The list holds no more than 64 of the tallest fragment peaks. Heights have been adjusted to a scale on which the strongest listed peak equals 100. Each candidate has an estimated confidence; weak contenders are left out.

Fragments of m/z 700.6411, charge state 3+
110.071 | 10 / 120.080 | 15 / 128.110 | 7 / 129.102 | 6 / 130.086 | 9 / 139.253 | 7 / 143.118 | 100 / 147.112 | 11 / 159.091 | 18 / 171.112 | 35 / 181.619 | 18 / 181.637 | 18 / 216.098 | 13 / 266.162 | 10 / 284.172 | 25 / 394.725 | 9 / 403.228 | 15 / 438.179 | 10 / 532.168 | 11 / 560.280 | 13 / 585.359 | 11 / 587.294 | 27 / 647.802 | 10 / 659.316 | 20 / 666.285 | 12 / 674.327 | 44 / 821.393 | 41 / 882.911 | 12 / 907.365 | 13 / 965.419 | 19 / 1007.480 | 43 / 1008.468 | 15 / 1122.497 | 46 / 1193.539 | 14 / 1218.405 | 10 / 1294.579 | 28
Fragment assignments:
ion	m/z
y1 +K	147.112
y2 +H	284.172
y4 +FE	560.280
y5 +N	674.327
y6 +F	821.393
y7 +W	1007.480
y8 +D	1122.497
y9 +A	1193.539
y10 +T	1294.579
y10²⁺	647.802
y16²⁺	965.419
b2 +AV	171.112
b9	907.365
y1-H2O	129.102
y1-NH3	130.086
y2-H2O	266.162
a2	143.118
int(SQ)	216.098
immonium H	110.071
immonium F	120.080
immonium W	159.091
Proposed peptides:
- AVTSQDGM[Oxidation]TADWFNFEHK (0.99)
PTMs: oxidation on M8 | Mass error: -1.9 ppm | Explained intensity: 72% | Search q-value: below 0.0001 | Residues the ladder does not order: A1-V2, T3-M8, F15-E16

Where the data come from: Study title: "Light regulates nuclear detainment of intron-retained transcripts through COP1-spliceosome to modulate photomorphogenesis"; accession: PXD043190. Organism of origin: Arabidopsis thaliana. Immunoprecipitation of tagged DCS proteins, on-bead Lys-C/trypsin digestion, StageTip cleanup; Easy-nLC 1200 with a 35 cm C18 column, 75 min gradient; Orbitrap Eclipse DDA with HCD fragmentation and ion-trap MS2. Conditions of this sample: genotype: DCS2 overexpression (YFP tag); treatment: immunoprecipitation bait DCS2 (YFP tag). The proteins were cleaved with trypsin. The technique used to fragment the peptides was HCD.